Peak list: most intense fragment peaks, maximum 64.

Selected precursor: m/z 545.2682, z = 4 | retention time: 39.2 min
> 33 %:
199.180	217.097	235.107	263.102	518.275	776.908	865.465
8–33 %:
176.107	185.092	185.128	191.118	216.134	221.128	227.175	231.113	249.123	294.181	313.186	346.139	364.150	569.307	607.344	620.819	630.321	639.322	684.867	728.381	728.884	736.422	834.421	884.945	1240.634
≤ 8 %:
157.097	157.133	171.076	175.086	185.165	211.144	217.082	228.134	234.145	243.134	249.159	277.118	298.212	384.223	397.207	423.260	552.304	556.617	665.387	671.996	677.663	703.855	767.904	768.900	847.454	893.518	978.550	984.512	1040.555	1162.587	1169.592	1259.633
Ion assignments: 157.097 (int. PS-CO); 185.092 (int. PS); 216.134 (int. SK); 217.082 (int. TD); 221.128 (int. FT-CO); 231.113 (int. FT-H2O); 235.107 (a2); 249.123 (int. FT); 263.102 (b2); 294.181 (y2); 313.186 (int. PSK); 346.139 (int. DFT-H2O); 364.150 (int. DFT); 384.223 (int. PSKA); 518.275 (y13 3+); 556.617 (y14 3+); 569.307 (y4); 620.819 (y10 2+); 639.322 (y16 3+); 677.663 (y17 3+); 684.867 (y11 2+); 728.381 (y12 2+); 728.884 (y12 2+ isotope); 767.904 (y13-H2O 2+); 776.908 (y13 2+); 834.421 (y14 2+); 884.945 (y15 2+); 1040.555 (y8); 1169.592 (y9); 1240.634 (y10)
Match: FDFTDPSKAESIRDFQFK - 99%
Mods: none; Molecular formula: C100H144N24O31; Monoisotopic mass: 2177.0429 Da; Bonds covered: 12 of 17; Protein: DUF3010 domain-containing protein (VSAL_II0589, B6ERL0); Protein positions: 35-52; Protein's organism: Aliivibrio salmonicida; Observed mass: 2177.044 Da

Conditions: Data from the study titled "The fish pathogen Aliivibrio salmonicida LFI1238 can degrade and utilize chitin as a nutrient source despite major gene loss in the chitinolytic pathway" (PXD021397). The material is from Aliivibrio salmonicida LFI1238. Sample details: strain: LFI1238; medium: minimal medium with 1% beta-chitin as sole carbon source; time: mid-exponential phase. Digest: trypsin. Acquisition details: instrument Q Exactive, fragmentation HCD.